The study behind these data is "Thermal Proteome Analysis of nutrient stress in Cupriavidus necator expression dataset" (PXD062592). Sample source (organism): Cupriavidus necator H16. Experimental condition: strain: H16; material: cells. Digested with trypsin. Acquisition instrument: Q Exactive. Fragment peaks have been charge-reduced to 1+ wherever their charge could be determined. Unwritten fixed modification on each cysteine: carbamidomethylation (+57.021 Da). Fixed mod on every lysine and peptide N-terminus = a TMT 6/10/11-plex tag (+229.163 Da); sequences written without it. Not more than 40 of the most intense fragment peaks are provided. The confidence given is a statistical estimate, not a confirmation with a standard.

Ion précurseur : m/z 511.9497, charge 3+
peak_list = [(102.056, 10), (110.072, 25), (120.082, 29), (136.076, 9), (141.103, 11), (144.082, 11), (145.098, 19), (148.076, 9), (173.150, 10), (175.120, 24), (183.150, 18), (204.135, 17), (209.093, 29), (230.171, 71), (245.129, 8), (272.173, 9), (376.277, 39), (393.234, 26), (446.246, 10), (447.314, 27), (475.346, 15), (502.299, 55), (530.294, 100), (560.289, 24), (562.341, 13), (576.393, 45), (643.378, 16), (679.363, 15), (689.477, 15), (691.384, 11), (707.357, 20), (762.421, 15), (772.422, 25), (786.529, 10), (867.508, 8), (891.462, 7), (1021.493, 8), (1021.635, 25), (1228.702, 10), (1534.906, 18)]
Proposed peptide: YHLEAEDKA [0.99]
PTMs: only the fixed ones
Explained intensity: 47%
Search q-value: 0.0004
Organism: Cupriavidus necator
Order taken from the database: K8-A9
Ion assignments: 102.056 is imm(E), 110.072 is imm(H), 136.076 is imm(Y), 230.171 is intact tag, 393.234 is b1, 447.314 is y2, 502.299 is a2, 530.294 is b2, 562.341 is y3, 643.378 is b3, 691.384 is y4, 762.421 is y5, 772.422 is b4, 891.462 is y6